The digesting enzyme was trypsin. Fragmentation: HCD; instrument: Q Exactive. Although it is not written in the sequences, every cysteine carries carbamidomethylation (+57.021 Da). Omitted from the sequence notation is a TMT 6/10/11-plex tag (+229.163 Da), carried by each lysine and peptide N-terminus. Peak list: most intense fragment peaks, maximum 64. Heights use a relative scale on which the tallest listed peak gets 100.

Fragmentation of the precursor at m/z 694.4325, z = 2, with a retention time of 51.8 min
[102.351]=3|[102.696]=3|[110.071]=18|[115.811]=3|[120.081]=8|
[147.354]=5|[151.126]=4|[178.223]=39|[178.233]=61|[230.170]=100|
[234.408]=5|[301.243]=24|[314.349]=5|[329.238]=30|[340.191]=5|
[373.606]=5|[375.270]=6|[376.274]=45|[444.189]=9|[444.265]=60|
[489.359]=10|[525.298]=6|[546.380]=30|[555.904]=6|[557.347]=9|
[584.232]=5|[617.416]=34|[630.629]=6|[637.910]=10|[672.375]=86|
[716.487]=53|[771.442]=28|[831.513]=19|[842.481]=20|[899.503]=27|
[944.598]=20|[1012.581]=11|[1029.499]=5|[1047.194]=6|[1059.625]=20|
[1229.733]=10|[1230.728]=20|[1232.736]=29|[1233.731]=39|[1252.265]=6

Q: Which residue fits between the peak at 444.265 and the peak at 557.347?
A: The residue matching the gap of 113.082 is leucine or isoleucine (L/I), residue mass 113.084.

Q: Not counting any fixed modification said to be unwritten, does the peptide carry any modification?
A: No.

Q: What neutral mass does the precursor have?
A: (m/z − 1.00728) × 2 = 1386.850 Da.

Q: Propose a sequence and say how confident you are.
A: VDLDVAGLK
Probability correct: 99%
Competing matches: none

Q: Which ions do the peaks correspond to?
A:
376.27: y1 +K
489.36: y2 +L
546.38: y3 +G
617.42: y4 +A
716.49: y5 +V
831.51: y6 +D
944.60: y7 +L
1059.63: y8 +D
329.24: b1 +V
444.27: b2 +D
557.35: b3 +L
672.38: b4 +D
771.44: b5 +V
842.48: b6 +A
899.50: b7 +G
1012.58: b8 +L
301.24: a1
230.17: tag ion